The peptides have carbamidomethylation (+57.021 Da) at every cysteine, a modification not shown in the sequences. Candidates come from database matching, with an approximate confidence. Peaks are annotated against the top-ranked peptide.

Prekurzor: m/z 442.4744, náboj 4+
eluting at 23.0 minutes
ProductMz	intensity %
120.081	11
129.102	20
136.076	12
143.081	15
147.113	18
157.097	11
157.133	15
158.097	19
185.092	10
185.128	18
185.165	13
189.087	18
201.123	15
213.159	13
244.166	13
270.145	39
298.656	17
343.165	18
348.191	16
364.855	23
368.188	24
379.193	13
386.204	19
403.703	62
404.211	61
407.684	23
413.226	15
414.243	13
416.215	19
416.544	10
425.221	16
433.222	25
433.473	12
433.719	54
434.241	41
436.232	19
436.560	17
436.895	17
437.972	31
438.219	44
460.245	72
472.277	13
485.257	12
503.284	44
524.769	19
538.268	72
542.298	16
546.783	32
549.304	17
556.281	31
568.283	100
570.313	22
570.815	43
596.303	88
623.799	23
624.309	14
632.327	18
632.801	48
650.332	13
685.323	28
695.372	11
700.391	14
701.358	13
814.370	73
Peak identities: b(3)-H2O 2+ = 143.081; y(6) 2+ = 368.188; y(10) 3+ = 379.193; b(4)-H2O = 386.204; y(7) 2+ = 403.703; b(4) = 404.211; p-H2O 4+ = 437.972; p-NH3 4+ = 438.219; y(8) 2+ = 460.245; b(5) = 503.284; y(9) 2+ = 524.769; y(10) 2+ = 568.283; y(11)-H2O 2+ = 623.799; b(6) = 632.327; y(11) 2+ = 632.801; b(7)-H2O = 701.358
Match: KSSTVESEIASEEKSR, 90%
Theoretical neutral mass: 1765.8694 Da; Error: -0.5 ppm; Order not shown by the fragments: K1-T4, S11-R16

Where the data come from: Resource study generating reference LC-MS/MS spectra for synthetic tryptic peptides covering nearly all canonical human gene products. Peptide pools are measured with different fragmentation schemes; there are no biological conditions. Recorded for this sample: run type: standard. Fragmentation used: HCD. Source: synthetic peptides.